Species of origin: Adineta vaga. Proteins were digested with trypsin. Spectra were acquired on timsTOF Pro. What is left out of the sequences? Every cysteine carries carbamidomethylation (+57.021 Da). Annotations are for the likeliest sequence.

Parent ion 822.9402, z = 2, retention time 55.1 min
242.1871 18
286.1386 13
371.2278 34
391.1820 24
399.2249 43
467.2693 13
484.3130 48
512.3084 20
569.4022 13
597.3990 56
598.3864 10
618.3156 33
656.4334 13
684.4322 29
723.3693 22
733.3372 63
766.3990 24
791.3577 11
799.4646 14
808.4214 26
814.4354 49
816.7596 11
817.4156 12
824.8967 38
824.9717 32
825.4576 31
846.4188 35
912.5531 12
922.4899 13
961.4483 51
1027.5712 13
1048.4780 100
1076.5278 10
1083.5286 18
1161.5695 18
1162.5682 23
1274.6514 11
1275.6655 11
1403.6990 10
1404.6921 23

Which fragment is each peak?
- 391.18: y3 +DEK
- 618.32: y5 +NI
- 733.34: y6 +D
- 846.42: y7 +I
- 961.45: y8 +D
- 1048.48: y9 +S
- 1161.57: y10 +L
- 1274.65: y11 +L
- 1403.70: y12 +E
- 766.40: y13²⁺ +K
- 242.19: b2 +LK
- 371.23: b3 +E
- 484.31: b4 +L
- 597.40: b5 +L
- 684.43: b6 +S
- 799.46: b7 +D
- 912.55: b8 +I
- 1027.57: b9 +D
- 569.40: a5
- 656.43: a6
- 814.44: precursor-NH3²⁺
- 1162.57: y10+i
- 1275.67: y11+i

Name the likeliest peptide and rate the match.
LKELLSDIDNIDEK
Match confidence: confident, 99%

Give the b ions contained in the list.
b2, b3, b4, b5, b6, b7, b8 and b9.

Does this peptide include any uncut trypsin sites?
1, after K2.

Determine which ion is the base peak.
m/z 1048.4780 is y9: the last 9 residues (SDIDNIDEK), charge 1+.

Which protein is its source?
Adenylyltransferase and sulfurtransferase MOCS3 homolog (EDS130_LOCUS11519, A0A814BYP2, Adineta ricciae), residues 370 to 383; the same sequence is also encoded elsewhere (other genes: 4).